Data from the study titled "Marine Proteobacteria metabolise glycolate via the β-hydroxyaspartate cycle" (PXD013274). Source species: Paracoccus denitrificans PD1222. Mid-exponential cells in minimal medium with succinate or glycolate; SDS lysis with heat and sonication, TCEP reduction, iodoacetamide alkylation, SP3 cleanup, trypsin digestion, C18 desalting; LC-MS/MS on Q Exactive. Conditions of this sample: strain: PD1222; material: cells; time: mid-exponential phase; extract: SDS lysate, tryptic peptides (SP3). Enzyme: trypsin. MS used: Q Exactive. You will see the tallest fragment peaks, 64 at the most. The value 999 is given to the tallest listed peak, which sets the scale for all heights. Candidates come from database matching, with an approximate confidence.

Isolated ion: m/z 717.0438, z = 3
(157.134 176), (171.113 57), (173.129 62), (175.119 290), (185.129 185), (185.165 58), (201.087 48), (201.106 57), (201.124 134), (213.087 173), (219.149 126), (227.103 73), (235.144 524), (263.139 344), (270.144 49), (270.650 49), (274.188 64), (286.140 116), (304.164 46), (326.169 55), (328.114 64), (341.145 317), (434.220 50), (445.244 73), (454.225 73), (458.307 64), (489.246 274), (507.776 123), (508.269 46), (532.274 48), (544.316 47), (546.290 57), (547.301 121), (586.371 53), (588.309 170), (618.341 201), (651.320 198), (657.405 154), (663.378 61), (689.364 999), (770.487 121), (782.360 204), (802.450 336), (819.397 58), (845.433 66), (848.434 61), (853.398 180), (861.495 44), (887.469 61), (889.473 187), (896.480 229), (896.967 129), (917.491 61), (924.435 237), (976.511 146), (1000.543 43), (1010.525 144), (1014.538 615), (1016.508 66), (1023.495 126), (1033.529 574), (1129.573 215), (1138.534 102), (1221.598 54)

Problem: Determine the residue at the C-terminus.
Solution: Arginine, symbol R.

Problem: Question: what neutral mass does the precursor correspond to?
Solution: The calculation (m/z − 1.00728) × 3 returns 2148.110 Da.

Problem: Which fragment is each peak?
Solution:
175.119 y1 +R
304.164 y2 +E
489.246 y4 +NA
588.309 y5 +V
689.364 y6 +T
802.450 y7 +I
445.244 y8 2+ +S
976.511 y9 +S
1033.529 y10 +G
263.139 b2 +YV
663.378 b6
889.473 b8 +PE
1016.508 y10-NH3
508.269 y10-H2O 2+
532.274 b5-H2O
235.144 a2
171.113 IG internal
173.129 VT-CO internal
201.087 AE internal
201.124 VT internal
227.103 PE internal
341.145 PEN internal

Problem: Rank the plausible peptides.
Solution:
#1 YVVTSLPENIGSSITVNAER - high, 99%

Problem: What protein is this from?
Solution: TonB-dependent siderophore receptor (Pden_3007, A1B6E6), residues 520 to 539.

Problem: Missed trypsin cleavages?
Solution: The peptide contains none.

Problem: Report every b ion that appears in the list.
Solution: b2, b6 and b8.